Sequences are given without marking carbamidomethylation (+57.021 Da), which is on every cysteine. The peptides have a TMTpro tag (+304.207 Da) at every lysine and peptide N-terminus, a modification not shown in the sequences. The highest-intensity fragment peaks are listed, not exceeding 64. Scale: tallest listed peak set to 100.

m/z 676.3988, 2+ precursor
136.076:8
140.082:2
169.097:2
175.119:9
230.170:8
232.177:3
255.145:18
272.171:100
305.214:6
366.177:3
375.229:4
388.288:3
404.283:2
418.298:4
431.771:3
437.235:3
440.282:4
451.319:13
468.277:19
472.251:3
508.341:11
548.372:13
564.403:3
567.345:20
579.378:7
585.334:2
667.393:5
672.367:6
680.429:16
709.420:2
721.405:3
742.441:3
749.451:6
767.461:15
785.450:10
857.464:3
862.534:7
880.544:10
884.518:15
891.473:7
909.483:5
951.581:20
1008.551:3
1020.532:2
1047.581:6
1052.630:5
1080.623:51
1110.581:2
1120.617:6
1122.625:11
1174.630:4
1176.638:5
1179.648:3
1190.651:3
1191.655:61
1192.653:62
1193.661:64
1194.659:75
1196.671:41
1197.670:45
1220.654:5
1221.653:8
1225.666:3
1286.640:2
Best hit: YVISLAEPR
Chance of being right: 99%
PTMs: only the fixed ones | Elemental formula: C56[13C]7H103N13[15N]2O17 | Cleavages seen: 8 of 8 | Protein's organism: Homo sapiens | Precursor neutral mass: 1350.783 Da
Peak assignments:
m/z 136.076: imm. Y
m/z 175.119: y1
m/z 255.145: y2-NH3
m/z 272.171: y2
m/z 305.214: tag ion
m/z 440.282: a1
m/z 468.277: b1
m/z 472.251: y4
m/z 567.345: b2
m/z 585.334: y5
m/z 667.393: parent-H2O 2+
m/z 672.367: y6
m/z 680.429: b3
m/z 749.451: b4-H2O
m/z 767.461: b4
m/z 785.450: y7
m/z 862.534: b5-H2O
m/z 880.544: b5
m/z 884.518: y8
m/z 951.581: b6
m/z 1052.630: a7
m/z 1080.623: b7

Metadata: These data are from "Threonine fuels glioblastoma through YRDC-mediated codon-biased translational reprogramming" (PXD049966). The sample is from Homo sapiens. Recorded for this sample: strain: GSC456; material: glioblastoma stem cells; health: glioblastoma; fraction: 04. Enzymatic digestion was performed using trypsin. Instrument: Orbitrap Fusion Lumos (fragmentation by HCD).